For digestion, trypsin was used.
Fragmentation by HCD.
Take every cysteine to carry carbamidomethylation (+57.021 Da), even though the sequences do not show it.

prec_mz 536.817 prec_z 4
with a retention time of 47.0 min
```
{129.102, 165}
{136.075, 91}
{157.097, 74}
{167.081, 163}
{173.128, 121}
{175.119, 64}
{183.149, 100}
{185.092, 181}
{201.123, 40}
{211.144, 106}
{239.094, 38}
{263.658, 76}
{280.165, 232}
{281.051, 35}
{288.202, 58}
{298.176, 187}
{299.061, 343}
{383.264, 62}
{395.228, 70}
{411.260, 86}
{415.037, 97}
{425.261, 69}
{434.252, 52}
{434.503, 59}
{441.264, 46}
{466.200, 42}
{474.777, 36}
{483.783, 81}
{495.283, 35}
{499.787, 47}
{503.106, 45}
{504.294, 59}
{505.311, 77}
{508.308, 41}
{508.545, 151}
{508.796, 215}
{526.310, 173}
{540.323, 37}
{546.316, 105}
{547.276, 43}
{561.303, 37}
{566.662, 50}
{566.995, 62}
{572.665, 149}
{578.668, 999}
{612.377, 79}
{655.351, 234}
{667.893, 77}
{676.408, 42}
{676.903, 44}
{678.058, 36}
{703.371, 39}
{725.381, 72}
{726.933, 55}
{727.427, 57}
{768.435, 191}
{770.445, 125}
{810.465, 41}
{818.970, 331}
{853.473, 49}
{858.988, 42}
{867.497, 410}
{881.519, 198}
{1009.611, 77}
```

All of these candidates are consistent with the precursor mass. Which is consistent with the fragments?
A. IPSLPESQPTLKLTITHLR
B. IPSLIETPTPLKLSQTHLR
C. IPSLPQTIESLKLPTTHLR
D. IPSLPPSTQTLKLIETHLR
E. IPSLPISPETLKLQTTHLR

D, IPSLPPSTQTLKLIETHLR.

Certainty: confident, 99%
Peak annotations:
mz,ion
157.10,int. PS-CO
167.08,int. PS-H2O
173.13,int. SL-CO
175.12,y1
183.15,a2
185.09,int. PS
201.12,int. SL
211.14,b2
263.66,y4^2
280.17,b3-H2O
288.20,y2
298.18,b3
383.26,a4
395.23,int. PSLP
411.26,b4
425.26,y3
441.26,y7^2
505.31,y8^2
508.31,b5
508.55,y18^4
508.80,y18^4 iso1
526.31,y4
546.32,y14^3
578.67,y15^3
612.38,y10^2
655.35,y5
667.89,y11-NH3^2
676.41,y11^2
726.93,y12^2
768.44,y6
770.45,y13^2
810.47,y14-NH3^2
818.97,y14^2
858.99,y15-NH3^2
867.50,y15^2
881.52,y7
1009.61,y8